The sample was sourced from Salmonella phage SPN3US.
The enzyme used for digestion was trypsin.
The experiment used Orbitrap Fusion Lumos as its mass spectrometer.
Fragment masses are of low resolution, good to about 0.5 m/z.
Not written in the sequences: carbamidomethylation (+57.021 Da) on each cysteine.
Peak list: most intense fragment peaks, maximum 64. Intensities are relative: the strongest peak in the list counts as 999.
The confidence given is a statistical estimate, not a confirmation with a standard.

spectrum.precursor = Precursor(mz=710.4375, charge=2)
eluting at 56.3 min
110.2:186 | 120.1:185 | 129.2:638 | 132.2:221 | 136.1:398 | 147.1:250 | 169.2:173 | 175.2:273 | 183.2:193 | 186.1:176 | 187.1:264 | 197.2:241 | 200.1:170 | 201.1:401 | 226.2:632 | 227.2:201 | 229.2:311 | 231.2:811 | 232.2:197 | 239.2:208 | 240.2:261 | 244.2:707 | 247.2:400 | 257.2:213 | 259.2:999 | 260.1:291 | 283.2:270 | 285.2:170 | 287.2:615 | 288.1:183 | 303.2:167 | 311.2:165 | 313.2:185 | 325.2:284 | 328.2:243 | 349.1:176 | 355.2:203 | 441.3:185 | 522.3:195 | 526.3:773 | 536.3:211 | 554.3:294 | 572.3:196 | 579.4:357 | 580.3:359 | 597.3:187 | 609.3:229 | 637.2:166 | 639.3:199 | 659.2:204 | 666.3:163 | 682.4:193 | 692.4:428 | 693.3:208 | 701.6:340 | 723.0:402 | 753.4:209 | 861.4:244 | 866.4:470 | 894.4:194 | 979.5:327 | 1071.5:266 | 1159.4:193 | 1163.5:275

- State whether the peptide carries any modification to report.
  No reportable modification.

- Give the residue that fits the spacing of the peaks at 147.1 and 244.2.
  The gap amounts to 97.1; the matching residue is proline (P) at residue mass 97.1.

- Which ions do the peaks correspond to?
  - y1 +K, 147.1
- y2 +P, 244.2
- y5 +PGQ, 526.3
- y6 +L, 639.3
- y7 +N, 753.4
- y8 +L, 866.4
- y9 +I, 979.5
- y11 +AL, 1163.5
- b2 +KQ, 257.2
- b3 +A, 328.2
- b4 +L, 441.3
- b5 +I, 554.3
- b8 +LNL, 894.4
- y1-H2O, 129.2
- y2-H2O, 226.2
- y3-NH3, 355.2
- b2-H2O, 239.2
- b2-NH3, 240.2
- b3-NH3, 311.2
- b5-H2O, 536.3
- a2, 229.2
- precursor-H2O++, 701.6

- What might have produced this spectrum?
  * KQALILNLPGQPK, 0.99

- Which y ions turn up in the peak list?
  y1, y2, y5, y6, y7, y8, y9 and y11.